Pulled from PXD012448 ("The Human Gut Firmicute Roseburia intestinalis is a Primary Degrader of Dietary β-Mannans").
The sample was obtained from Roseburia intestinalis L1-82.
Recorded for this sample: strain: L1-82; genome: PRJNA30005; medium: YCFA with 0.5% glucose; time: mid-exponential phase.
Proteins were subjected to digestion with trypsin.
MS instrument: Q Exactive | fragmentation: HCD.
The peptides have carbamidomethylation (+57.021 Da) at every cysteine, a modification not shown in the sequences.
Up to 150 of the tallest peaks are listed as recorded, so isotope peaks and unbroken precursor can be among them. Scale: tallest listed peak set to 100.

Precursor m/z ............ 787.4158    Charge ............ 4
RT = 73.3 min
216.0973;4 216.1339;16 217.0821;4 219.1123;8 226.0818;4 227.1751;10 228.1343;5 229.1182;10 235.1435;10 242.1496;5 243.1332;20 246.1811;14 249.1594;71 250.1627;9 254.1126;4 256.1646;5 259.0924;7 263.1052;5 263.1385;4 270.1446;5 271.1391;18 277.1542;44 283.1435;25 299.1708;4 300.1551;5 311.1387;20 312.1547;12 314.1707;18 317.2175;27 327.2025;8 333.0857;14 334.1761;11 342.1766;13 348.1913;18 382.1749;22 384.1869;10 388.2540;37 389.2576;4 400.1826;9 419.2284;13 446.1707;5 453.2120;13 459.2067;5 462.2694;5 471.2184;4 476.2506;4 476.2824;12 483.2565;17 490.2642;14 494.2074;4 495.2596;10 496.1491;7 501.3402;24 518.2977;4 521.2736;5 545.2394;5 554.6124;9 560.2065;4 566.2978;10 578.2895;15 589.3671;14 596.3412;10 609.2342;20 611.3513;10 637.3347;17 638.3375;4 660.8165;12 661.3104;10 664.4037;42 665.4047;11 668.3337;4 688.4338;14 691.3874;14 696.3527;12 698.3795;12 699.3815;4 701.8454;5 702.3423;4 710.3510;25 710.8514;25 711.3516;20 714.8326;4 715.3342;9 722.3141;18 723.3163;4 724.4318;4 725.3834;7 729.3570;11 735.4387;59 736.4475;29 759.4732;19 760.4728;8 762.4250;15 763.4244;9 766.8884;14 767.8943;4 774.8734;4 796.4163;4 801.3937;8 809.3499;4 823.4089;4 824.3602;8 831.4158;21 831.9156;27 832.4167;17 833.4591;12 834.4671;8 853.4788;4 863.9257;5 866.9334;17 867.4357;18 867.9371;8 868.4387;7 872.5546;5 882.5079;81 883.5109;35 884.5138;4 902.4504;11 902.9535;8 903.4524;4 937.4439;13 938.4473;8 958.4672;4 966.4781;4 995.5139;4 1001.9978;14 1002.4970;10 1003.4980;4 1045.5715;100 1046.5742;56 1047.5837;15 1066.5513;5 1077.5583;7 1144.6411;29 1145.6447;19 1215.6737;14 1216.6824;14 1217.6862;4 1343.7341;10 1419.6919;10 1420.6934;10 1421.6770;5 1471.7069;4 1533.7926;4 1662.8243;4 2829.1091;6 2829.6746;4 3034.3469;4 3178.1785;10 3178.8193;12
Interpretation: IYGCDISKPATNVLEAAQAVYFAYLAAVK (firm, 99%)
Modified residues: only the fixed ones; Formula: C145H224N34O42S; Monoisotopic mass: 3145.6158 Da; Mass error: +5.8 ppm; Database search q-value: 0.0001; Protein: Formate acetyltransferase (pflB, C7G8N9); Residues: 249-277; Stretches of unproven order: I1-Y2, P9-N12, V28-K29
Fragment assignments:
246.1811 → y2
317.2175 → y3
388.2540 → y4
501.3402 → y5
664.4037 → y6
735.4387 → y7
882.5079 → y8
1045.5715 → y9
1144.6411 → y10
1215.6737 → y11
1343.7341 → y12
277.1542 → b2
334.1761 → b3
494.2074 → b4
609.2342 → b5
722.3141 → b6
809.3499 → b7
937.4439 → b8
660.8165 → b12 2+
1419.6919 → b13
710.3510 → b13 2+
766.8884 → b14 2+
831.4158 → b15 2+
866.9334 → b16 2+
902.4504 → b17 2+
966.4781 → b18 2+
1001.9978 → b19 2+
249.1594 → a2
216.0973 → TN internal
216.1339 → SK internal
219.1123 → FA internal
229.1182 → DI internal
235.1435 → VY-CO internal
242.1496 → AAV internal
243.1332 → LE internal
256.1646 → LAA internal
263.1385 → VY internal
270.1446 → PAT internal
271.1391 → AAQ internal
283.1435 → YF-CO internal
299.1708 → QAV internal
311.1387 → YF internal
314.1707 → LEA internal
327.2025 → NVL internal
333.0857 → GCD internal
342.1766 → AAQA internal
348.1913 → AYL internal
382.1749 → YFA internal
384.1869 → PATN internal
400.1826 → EAAQ internal
419.2284 → AYLA internal
446.1707 → GCDI internal
483.2565 → PATNV internal
495.2596 → FAYL internal
496.1491 → YGCD internal
545.2394 → YFAY internal
596.3412 → PATNVL internal
250.1627 → a2 isotope
389.2576 → y4 isotope
665.4047 → y6 isotope
710.8514 → b13 2+ isotope
711.3516 → b13 2+ 2nd isotope
723.3163 → b6 isotope
736.4475 → y7 isotope
831.9156 → b15 2+ isotope
832.4167 → b15 2+ 2nd isotope
867.4357 → b16 2+ isotope
867.9371 → b16 2+ 2nd isotope
868.4387 → b16 2+ 3rd isotope
883.5109 → y8 isotope
884.5138 → y8 2nd isotope
902.9535 → b17 2+ isotope
903.4524 → b17 2+ 2nd isotope
938.4473 → b8 isotope
1002.4970 → b19 2+ isotope
1046.5742 → y9 isotope
1047.5837 → y9 2nd isotope
1145.6447 → y10 isotope
1216.6824 → y11 isotope
1217.6862 → y11 2nd isotope
1420.6934 → b13 isotope